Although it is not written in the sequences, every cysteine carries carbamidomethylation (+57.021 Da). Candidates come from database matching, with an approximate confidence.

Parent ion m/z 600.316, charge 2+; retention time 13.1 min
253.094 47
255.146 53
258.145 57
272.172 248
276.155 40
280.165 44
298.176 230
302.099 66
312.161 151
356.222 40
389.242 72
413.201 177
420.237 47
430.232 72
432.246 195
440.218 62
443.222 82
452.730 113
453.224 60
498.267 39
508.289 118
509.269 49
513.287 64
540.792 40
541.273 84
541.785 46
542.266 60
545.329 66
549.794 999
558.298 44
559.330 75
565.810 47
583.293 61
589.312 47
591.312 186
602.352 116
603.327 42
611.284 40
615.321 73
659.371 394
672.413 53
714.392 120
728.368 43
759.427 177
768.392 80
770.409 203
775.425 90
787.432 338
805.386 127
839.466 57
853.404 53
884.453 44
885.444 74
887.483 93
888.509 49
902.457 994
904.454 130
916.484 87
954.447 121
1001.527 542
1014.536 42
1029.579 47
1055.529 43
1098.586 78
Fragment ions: y4 = 432.25; y5 +I = 545.33; y6 +G = 602.35; y7 +G = 659.37; y8 +Q = 787.43; y9 +D = 902.46; y10 +V = 1001.53; y11 +P = 1098.59; y11++ = 549.79; b3 +TPV = 298.18; b4 +D = 413.20; b8 = 768.39; b10 +GE = 954.45; y8-NH3 = 770.41; y9-H2O = 884.45; y9-NH3++ = 443.22; y11-H2O++ = 540.79; b3-H2O = 280.17; prec-H2O++ = 591.31
Call: TPVDQGGIGEVK [secure]
Matched intensity: 60%
Measured neutral mass: 1198.617 Da

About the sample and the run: The peptides come from proteins digested with trypsin. The peptide ions were fragmented by HCD; the mass spectrometer was Orbitrap Exploris 480.